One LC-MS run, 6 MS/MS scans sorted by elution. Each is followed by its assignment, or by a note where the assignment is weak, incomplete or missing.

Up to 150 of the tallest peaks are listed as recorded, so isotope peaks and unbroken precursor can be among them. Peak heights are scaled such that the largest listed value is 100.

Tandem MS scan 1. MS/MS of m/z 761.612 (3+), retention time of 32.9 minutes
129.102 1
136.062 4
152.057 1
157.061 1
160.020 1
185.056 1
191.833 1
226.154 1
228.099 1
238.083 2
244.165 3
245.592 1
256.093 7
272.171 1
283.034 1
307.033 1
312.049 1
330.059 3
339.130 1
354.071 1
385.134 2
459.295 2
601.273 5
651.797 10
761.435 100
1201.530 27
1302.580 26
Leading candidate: S(+79.97)DAEEDGVTGS(+79.97)QDEEDSKPK
Assignment confidence: 85%
Runners-up: none of these 15%
Share of listed intensity explained: 42%
Organism: Mus musculus
Order taken from the database: S1-D2, E4-D16, S17-K18, P19-K20
Interpreted peaks: 129.102 (y1-H2O), 185.056 (b2-H3PO4), 226.154 (y2-H2O), 244.165 (y2), 256.093 (b3-H3PO4), 283.034 (b2), 354.071 (b3), 385.134 (b4-H3PO4), 459.295 (y4), 601.273 (y11-H3PO4^2), 651.797 (y12-H3PO4^2), 1201.530 (y11-H3PO4), 1302.580 (y12-H3PO4)

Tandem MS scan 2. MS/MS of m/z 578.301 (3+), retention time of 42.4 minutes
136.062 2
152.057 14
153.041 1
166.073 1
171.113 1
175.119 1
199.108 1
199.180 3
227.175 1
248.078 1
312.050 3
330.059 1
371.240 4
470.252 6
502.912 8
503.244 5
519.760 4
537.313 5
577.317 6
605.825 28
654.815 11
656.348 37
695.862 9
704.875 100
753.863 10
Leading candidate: LLPTGPPHREPS(+79.97)PVR
Assignment confidence: 90%
Share of listed intensity explained: 82%
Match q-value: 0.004
Organism: Mus musculus
Order taken from the database: P3-T4, G5-S12, P13-V14
Interpreted peaks: 171.113 (PT-CO internal), 175.119 (y1), 199.108 (PT internal), 199.180 (a2), 227.175 (b2), 371.240 (y3), 502.912 (y13^3), 503.244 (y13^3 iso1), 537.313 (y5-H3PO4), 605.825 (y11-H3PO4^2), 654.815 (y11^2), 656.348 (y12-H3PO4^2), 704.875 (y13-H3PO4^2), 753.863 (y13^2)

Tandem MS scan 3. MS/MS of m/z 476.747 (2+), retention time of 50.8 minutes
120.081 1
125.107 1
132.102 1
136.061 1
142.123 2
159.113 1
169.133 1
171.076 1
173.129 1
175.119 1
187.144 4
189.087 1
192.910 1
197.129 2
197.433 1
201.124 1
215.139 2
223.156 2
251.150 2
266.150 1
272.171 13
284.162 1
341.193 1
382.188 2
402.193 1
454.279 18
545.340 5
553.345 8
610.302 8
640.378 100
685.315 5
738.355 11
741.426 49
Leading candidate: LTSVLS(+79.97)PR
Assignment confidence: 99%
Share of listed intensity explained: 86%
Organism: Mus musculus
Order taken from the database: L1-T2, S3-S6
Interpreted peaks: 171.076 (TS-H2O internal), 175.119 (y1), 187.144 (a2), 189.087 (TS internal), 197.129 (b2-H2O), 215.139 (b2), 272.171 (y2), 284.162 (b3-H2O), 341.193 (y3-H3PO4), 454.279 (y4-H3PO4), 553.345 (y5-H3PO4), 640.378 (y6-H3PO4), 738.355 (y6), 741.426 (y7-H3PO4)

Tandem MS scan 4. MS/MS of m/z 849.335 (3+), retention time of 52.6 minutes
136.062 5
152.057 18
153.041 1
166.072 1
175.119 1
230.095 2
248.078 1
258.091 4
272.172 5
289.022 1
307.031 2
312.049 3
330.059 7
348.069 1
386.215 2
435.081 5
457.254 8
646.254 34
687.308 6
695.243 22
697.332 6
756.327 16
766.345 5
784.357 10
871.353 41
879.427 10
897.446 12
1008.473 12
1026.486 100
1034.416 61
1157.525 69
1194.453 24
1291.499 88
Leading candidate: GSQVTHSSLEMPC(+57.02)YDS(+79.97)DDANPR
Assignment confidence: 99%
Share of listed intensity explained: 92%
Organism: Mus musculus
Order taken from the database: G1-S7, P12-S16
Interpreted peaks: 175.119 (y1), 230.095 (PC(+57.02)-CO internal), 258.091 (PC(+57.02) internal), 272.172 (y2), 386.215 (y3), 457.254 (y4), 646.254 (y11-H3PO4^2), 687.308 (y6), 695.243 (y11^2), 697.332 (b7), 756.327 (y7-H3PO4), 766.345 (b8-H2O), 784.357 (b8), 871.353 (y8-H3PO4), 879.427 (b9-H2O), 897.446 (b9), 1008.473 (b10-H2O), 1026.486 (b10), 1034.416 (y9-H3PO4), 1157.525 (b11), 1194.453 (y10-H3PO4), 1291.499 (y11-H3PO4)

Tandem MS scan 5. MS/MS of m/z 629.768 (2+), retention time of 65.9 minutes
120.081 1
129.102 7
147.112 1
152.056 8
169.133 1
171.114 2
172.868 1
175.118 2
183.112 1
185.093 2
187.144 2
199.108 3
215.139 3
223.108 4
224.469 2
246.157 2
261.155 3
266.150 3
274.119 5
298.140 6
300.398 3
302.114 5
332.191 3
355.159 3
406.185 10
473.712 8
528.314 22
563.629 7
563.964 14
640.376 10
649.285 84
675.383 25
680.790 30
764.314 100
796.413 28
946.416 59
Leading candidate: LTS(+79.97)LDGWC(+57.02)AR
Assignment confidence: 99%
Share of listed intensity explained: 57%
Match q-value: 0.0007
Organism: Mus musculus
Order taken from the database: L1-T2, S3-L4, G6-W7
Interpreted peaks: 175.118 (y1), 187.144 (a2), 215.139 (b2), 246.157 (y2), 406.185 (y3), 473.712 (y8-H3PO4^2), 649.285 (y5), 764.314 (y6), 946.416 (y8-H3PO4)

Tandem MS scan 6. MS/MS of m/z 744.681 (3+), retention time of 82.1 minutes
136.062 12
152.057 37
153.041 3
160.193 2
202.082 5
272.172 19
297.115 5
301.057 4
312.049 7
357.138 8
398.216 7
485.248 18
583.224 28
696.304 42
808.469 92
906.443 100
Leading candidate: (+42.01)-ASNPGSDAALGTQNPLLSGS(+79.97)PR
Assignment confidence: 60%
Runners-up: none of these 40%
Interpreted peaks: 202.082 (SN internal), 272.172 (y2), 297.115 (b3-H2O), 357.138 (PGSD internal), 398.216 (y4-H3PO4), 485.248 (y5-H3PO4), 583.224 (y5), 696.304 (y6), 808.469 (y8-H3PO4), 906.443 (y8)

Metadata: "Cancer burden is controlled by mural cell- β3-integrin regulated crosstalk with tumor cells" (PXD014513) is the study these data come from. Sample from Mus musculus. Protein cleavage by trypsin. MS used: Q Exactive Plus.